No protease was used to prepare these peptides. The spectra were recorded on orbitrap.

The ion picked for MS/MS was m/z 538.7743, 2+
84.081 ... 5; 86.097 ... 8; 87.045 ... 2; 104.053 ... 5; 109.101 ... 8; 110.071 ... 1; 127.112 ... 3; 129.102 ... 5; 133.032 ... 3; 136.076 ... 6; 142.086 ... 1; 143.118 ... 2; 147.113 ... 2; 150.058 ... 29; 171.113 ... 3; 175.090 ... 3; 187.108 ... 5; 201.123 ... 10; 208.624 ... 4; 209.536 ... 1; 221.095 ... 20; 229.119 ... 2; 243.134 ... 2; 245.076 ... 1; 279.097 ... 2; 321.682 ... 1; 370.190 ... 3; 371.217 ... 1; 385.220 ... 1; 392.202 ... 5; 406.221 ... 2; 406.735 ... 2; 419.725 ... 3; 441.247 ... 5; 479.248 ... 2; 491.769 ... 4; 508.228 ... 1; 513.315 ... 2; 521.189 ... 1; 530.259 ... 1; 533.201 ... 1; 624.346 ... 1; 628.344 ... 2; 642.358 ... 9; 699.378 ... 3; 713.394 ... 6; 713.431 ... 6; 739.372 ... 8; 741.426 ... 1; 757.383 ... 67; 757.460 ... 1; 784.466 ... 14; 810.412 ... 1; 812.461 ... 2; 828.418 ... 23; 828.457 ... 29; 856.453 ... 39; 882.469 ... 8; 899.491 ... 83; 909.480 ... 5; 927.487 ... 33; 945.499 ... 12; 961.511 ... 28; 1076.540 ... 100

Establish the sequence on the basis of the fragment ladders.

Precursor: m/z 538.7743; charge: 2+; neutral mass: 1075.534 Da.

y series (read from the C-terminus; start 19.018, water plus a proton):
y1 150.058: +131.040 = M
y2 221.095: +71.037 = A
y(n) 961.511: +740.416 = a gap, not read here
MH+ - last y ion: 115.03 = D

The b series is read from the N-terminus and starts from a proton (1.007):
b2 229.119: +228.112 = a gap that may be D + L/I, or E + V, or M + P (this step gives no order)
b3 385.220: +156.101 = R
b4 513.315: +128.095 = K
b5 642.358: +129.043 = E
b6 757.383: +115.025 = D
b7 856.453: +99.070 = V
b8 927.487: +71.034 = A
Gap from the last b ion to MH+ - H2O: 131.04 = M

Joining the ladders at b 229.119 and y 961.511: 113.08 = L/I

The peptide matched here is DLRKEDVAM; its mass is calculated as 1075.533 Da. Telling L from I takes more than these masses.

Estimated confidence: 99%
Assigned peaks: 150.058 = y1; 221.095 = y2; 961.511 = y8; 229.119 = b2; 385.220 = b3; 513.315 = b4; 642.358 = b5; 321.682 = b5++; 757.383 = b6; 856.453 = b7; 927.487 = b8; 624.346 = b5-H2O; 739.372 = b6-H2O; 370.190 = b6-H2O++; 419.725 = b7-H2O++; 909.480 = b8-H2O; 201.123 = a2; 828.457 = a7; 899.491 = a8; 530.259 = precursor-NH3++; 1076.540 = precursor; 143.118 = int VA-CO; 171.113 = int VA; 245.076 = int ED; 84.081 = immonium K-NH3; 86.097 = immonium L/I; 104.053 = immonium M